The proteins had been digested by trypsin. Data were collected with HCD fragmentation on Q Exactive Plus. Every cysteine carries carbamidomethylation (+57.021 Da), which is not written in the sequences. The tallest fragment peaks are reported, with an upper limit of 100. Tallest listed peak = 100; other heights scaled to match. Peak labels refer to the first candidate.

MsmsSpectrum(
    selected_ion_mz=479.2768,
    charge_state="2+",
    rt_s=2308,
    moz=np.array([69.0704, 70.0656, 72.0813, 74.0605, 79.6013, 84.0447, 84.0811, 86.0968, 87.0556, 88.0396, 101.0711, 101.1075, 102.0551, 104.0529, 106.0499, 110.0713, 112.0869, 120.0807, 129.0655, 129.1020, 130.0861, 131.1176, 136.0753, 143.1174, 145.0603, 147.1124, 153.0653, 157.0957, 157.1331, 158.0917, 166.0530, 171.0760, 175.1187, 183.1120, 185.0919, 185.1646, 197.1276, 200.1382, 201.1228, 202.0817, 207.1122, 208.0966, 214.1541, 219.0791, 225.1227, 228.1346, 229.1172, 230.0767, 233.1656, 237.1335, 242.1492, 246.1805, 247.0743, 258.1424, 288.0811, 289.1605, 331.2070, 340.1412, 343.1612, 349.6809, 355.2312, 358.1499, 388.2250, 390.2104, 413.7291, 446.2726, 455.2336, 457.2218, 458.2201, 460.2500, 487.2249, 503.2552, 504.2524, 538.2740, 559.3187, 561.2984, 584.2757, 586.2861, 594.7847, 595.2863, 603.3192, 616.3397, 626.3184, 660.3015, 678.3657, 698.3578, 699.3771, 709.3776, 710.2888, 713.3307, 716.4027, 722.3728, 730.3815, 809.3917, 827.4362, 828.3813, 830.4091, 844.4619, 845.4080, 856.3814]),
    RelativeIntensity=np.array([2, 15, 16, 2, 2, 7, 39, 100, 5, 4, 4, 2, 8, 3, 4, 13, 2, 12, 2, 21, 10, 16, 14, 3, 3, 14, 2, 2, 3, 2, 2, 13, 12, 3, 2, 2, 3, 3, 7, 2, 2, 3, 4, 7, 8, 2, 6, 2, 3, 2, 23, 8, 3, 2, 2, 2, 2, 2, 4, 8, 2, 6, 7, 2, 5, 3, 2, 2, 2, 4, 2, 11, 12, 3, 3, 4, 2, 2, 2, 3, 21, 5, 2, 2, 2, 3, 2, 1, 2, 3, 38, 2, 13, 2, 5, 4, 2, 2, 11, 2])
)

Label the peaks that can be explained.
* 72.0813 = imm(V)
* 74.0605 = imm(T)
* 84.0447 = imm(Q-NH3)
* 86.0968 = imm(L/I)
* 87.0556 = imm(N)
* 101.0711 = imm(Q)
* 112.0869 = imm(R-NH3)
* 158.0917 = y_1-NH3
* 175.1187 = y_1
* 214.1541 = a_2
* 225.1227 = b_2-NH3
* 242.1492 = b_2
* 355.2312 = b_3
* 390.2104 = y_3
* 413.7291 = y_7-H2O++
* 487.2249 = y_4-NH3
* 504.2524 = y_4
* 603.3192 = y_5
* 699.3771 = y_6-NH3
* 716.4027 = y_6
* 827.4362 = y_7-NH3
* 844.4619 = y_7

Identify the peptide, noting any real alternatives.
LQIVNNTR
Estimated confidence: 0.99
Probably mixed in: IDNLDVNR, charge 2, m/z 479.75; its peaks: b_2 229.1172, y_2 289.1605, b_3 343.1612, y_4 503.2552, y_5 616.3397, y_6 730.3815, y_7 845.4080